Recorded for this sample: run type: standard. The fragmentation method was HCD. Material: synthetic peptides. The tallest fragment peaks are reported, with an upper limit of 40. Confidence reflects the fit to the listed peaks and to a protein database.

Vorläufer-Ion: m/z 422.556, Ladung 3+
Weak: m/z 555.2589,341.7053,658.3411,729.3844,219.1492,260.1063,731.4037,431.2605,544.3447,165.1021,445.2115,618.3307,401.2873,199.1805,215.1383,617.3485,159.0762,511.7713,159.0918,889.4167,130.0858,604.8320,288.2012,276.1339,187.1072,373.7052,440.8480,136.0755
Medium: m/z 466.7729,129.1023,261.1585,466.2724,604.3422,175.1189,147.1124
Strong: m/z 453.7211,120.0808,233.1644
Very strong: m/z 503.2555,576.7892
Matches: {"LFVC(cam)ASWARR": "99%"}
PTMs: carbamidomethylation on C4 | Chemical formula: C57H88N18O13S | Theoretical neutral mass: 1264.6499 Da | Observed mass: 1264.646 Da | Stretches of unproven order: A5-R9
Peaks accounted for:
120.08 → imm. F
159.08 → int. AS
159.09 → imm. W
175.12 → y1
233.16 → a2
260.11 → int. VC(cam)
261.16 → b2
373.71 → y6 2+
445.21 → y7-NH3 2+
453.72 → y7 2+
503.26 → y8 2+
576.79 → y9 2+
658.34 → y5-NH3
729.38 → y6-NH3
889.42 → y7-NH3